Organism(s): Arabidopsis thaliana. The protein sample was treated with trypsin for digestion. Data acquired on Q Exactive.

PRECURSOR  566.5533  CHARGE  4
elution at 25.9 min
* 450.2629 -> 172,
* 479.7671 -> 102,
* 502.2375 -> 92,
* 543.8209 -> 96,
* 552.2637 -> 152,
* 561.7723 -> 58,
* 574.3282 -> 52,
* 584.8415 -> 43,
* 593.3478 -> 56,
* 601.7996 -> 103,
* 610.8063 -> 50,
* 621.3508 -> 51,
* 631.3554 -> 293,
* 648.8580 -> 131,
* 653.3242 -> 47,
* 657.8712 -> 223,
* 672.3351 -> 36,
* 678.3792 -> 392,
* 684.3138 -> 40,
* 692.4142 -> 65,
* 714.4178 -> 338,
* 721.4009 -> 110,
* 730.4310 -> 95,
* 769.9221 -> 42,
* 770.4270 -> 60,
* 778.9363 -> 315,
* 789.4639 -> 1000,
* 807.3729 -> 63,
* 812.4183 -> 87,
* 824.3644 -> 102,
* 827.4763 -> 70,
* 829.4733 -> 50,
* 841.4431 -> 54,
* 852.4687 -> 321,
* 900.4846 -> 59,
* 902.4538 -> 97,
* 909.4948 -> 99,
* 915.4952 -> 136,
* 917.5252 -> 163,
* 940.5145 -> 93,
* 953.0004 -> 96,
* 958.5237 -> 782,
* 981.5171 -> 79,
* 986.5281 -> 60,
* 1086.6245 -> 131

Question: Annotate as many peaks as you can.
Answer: {"958.5237": "y9", "479.7671": "y9++", "1086.6245": "y10 +K", "543.8209": "y10++", "593.3478": "y11++ +V", "657.8712": "y12++ +E", "714.4178": "y13++ +I", "778.9363": "y14++ +E", "852.4687": "y15++ +F", "909.4948": "y16++ +N", "953.0004": "y17++ +S", "981.5171": "y18++ +G", "940.5145": "y9-H2O", "584.8415": "y11-NH3++", "648.8580": "y12-H2O++", "769.9221": "y14-H2O++", "770.4270": "y14-NH3++", "900.4846": "y16-H2O++"}

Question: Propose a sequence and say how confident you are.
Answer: TLSGSNFEIEVKPADKVSDVK, probability 0.99

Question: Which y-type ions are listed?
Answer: y9, y10, y11, y12, y13, y14, y15, y16, y17 and y18.

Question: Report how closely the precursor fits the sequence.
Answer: The expected m/z is 566.5509, making the error +4.3 ppm.

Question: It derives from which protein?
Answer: Ubiquitin receptor RAD23d (RAD23D, Q84L30), residues 7 to 27; it is shared, with other genes numbering 1.

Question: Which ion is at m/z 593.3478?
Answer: m/z: 593.3478 | Ion: y11++ | Description: the last 11 residues (VKPADKVSDVK), charge 2+